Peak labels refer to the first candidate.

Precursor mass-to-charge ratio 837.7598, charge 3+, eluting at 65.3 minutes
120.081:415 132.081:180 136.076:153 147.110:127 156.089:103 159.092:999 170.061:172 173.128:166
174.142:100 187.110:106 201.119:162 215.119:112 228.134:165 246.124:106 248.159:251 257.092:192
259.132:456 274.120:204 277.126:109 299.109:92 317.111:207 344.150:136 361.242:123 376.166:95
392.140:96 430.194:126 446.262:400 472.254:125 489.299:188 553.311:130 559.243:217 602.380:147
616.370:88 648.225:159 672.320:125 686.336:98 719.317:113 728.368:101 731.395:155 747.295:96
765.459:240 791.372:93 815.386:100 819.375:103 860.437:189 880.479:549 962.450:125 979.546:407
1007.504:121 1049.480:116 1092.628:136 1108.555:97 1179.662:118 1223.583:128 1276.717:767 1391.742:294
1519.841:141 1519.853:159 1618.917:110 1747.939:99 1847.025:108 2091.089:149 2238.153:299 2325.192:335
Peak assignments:
120.081: immonium F
136.076: immonium Y
147.110: y1
159.092: immonium W
246.124: a2
248.159: y2
274.120: b2
361.242: y3
489.299: y4
602.380: y5
765.459: y6
880.479: y7
979.546: y8
1092.628: y9
1179.662: y10
1276.717: y11
1391.742: y12
1519.841: y13
1618.917: y14
1747.939: y15
1847.025: y16
2091.089: y18
2238.153: y19
2325.192: y20
Proposed peptides: {"WSFEDVEVKDPSLVDYIQITK": "firm"}
Modified residues: none
Formula: C116H175N25O37
Calculated mass: 2510.2581 Da
Error: -0.2 ppm
Intensity explained: 53%
Bond coverage: 19 of 20
Measured neutral mass: 2510.258 Da
Residues the ladder does not order: E4-D5

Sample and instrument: Proteolysis: trypsin.